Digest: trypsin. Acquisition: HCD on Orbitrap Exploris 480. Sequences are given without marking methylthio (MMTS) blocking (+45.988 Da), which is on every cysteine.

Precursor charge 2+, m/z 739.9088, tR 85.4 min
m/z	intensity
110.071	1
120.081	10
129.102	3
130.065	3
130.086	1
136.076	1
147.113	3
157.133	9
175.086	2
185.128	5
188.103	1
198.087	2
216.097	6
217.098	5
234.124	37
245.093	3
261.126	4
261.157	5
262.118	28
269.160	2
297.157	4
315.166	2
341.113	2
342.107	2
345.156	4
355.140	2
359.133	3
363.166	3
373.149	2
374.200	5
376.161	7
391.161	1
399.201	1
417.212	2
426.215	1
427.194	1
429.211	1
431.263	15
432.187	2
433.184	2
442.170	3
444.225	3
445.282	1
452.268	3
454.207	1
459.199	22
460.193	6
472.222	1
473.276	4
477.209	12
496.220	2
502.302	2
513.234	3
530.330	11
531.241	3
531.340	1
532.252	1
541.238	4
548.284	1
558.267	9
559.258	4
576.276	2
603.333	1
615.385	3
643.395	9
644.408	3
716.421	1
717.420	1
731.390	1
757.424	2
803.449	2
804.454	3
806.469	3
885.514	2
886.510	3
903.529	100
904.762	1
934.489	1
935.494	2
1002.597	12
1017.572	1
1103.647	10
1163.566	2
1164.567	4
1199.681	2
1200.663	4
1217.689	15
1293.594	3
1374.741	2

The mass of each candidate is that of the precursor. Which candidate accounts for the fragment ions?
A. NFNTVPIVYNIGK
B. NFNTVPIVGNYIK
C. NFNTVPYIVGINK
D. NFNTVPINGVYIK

C fits best.

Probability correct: 99%
Fragment ions:
y1	147.113
y2	261.157
y4	431.263
y5	530.330
y7	806.469
y8	903.529
y8^2	452.268
y9	1002.597
y10	1103.647
y11	1217.689
b2	262.118
b3	376.161
b4	477.209
b5	576.276
y1-18	129.102
y1-17	130.086
y8-17	886.510
y11-18	1199.681
b2-17	245.093
b3-17	359.133
b4-18	459.199
b5-18	558.267
a2	234.124
a5	548.284
parent-17^2	731.390
internal NT-28	188.103
internal NT-18	198.087
internal NT	216.097
internal NTV-18	297.157
internal NTV	315.166
internal FNT-18	345.156
internal FNT	363.166
internal VPYI	473.276
imm F	120.081
imm Y	136.076